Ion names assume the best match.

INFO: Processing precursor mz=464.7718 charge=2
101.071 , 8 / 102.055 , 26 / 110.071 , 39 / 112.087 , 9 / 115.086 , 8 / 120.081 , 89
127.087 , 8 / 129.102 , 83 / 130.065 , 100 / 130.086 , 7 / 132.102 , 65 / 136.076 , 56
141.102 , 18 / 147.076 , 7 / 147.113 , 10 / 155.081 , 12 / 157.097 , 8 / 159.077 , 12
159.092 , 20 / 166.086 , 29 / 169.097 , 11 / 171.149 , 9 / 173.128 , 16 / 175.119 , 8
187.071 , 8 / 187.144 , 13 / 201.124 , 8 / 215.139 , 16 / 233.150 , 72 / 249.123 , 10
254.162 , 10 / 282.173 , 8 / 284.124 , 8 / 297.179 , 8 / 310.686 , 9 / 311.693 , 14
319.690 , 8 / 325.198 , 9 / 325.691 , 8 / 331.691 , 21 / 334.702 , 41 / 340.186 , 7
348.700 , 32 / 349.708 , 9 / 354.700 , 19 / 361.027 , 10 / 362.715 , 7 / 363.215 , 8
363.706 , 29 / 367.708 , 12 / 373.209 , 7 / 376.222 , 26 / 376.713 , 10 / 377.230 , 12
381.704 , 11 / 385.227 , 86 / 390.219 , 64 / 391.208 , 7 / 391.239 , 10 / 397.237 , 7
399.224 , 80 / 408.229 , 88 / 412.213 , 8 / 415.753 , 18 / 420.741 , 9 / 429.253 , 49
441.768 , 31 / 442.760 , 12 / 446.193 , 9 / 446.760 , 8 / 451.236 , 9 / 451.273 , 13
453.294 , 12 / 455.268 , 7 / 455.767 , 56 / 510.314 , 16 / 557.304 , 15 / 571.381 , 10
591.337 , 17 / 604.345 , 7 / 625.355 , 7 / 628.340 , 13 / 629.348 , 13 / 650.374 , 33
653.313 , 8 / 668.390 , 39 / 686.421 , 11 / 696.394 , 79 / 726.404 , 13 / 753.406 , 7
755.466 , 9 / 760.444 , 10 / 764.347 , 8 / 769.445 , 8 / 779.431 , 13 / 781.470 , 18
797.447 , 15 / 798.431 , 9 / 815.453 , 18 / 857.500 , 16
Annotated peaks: b7²⁺ (399.224), b6 (696.394), y2 (233.150), y1 (132.102), b7-H2O²⁺ (390.219), precursor-H2O²⁺ (455.767), y7²⁺ (429.253), b6²⁺ (348.700), imm(W) (159.092), a2 (141.102), b5 (510.314), y2-H2O (215.139), y7 (857.500), b7 (797.447), PRKGWT internal (726.404), b7-H2O (779.431), b4 (453.294), b2 (169.097), y6 (760.444), b3 (325.198), y7-NH3²⁺ (420.741), imm(R-NH3) (112.087), a7 (769.445), PRKGW internal (625.355), b6-NH3²⁺ (340.186), y5 (604.345)
Putative peptide: APRKGWTL [0.99]
Modifications: none; Chemical formula: C43H69N13O10; Calculated monoisotopic mass: 927.5290 Da; Error: +0.0 ppm; Intensity explained: 34%; Backbone bonds with an ion: 7 of 7; Organism: Homo sapiens

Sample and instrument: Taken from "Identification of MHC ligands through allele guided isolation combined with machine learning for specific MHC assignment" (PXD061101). The sample is from Homo sapiens. No enzymatic digestion preceded the measurement of these peptides. The fragmentation method was HCD, and the measurements were made on Q Exactive.